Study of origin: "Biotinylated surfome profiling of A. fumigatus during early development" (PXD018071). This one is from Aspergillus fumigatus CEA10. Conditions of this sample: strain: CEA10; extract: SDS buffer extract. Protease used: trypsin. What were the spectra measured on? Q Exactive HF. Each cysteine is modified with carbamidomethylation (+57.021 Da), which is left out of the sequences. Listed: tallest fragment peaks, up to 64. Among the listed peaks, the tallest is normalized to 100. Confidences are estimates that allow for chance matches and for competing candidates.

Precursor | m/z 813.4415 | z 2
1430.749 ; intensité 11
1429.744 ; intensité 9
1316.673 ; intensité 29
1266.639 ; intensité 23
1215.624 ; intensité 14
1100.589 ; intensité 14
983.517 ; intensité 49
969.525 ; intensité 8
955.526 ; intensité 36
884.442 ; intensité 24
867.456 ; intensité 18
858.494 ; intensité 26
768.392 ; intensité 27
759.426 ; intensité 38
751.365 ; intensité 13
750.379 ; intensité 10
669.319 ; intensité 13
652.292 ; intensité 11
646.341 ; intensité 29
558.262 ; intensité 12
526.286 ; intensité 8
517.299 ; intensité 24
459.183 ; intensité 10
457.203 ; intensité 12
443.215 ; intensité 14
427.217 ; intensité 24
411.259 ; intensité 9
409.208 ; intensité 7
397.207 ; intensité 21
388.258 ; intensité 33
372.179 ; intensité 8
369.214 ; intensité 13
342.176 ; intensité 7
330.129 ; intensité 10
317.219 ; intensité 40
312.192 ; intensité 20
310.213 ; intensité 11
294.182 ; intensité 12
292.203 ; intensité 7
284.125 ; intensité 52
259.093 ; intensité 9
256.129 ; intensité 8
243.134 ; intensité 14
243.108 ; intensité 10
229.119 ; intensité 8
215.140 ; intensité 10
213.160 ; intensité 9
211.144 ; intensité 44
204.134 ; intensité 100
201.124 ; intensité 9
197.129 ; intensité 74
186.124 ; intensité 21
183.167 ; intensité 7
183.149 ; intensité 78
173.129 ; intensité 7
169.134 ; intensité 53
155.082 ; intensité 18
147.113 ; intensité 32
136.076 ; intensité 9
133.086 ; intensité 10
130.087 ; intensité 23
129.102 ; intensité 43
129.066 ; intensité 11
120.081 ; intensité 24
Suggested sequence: VPLTDNQVIEEALGK
Posterior probability: 0.99
Other possibilities: none found
PTMs: none; Elemental formula: C71H120N18O25; Calculated monoisotopic mass: 1624.8672 Da; Matched intensity: 74%; Backbone bonds with an ion: 12 of 14; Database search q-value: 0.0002; From protein: 60S ribosomal protein L7 (RPL7, A0A229XZC7); Observed mass: 1624.868 Da; Residues the ladder does not order: V1-P2, N6-Q7
Fragment annotation: 204.134 y2; 183.149 internal PL-CO; 197.129 b2; 169.134 a2; 211.144 internal PL; 129.102 y1-H2O; 317.219 y3; 759.426 y7; 388.258 y4; 147.113 y1; 1316.673 y12; 646.341 y6; 768.392 b7; 858.494 y8; 427.217 internal PLTD; 517.299 y5; 130.087 y1-NH3; 186.124 y2-H2O; 312.192 internal PLT; 867.456 b8; 1100.589 y10; 243.134 internal IE; 1215.624 y11; 443.215 internal IEEA; 669.319 internal PLTDNQ; 751.365 b7-NH3; 457.203 internal DNQV; 294.182 internal PLT-H2O; 1430.749 y13 M+1; 310.213 b3; 330.129 internal EEA; 459.183 internal TDNQ; 750.379 b7-H2O; 215.140 internal LT; 243.108 internal NQ; 259.093 internal EE; 213.160 internal VI; 1429.744 y13; 411.259 b4; 526.286 b5; 372.179 internal IEE; 969.525 y9-NH3; 342.176 internal NQV; 292.203 b3-H2O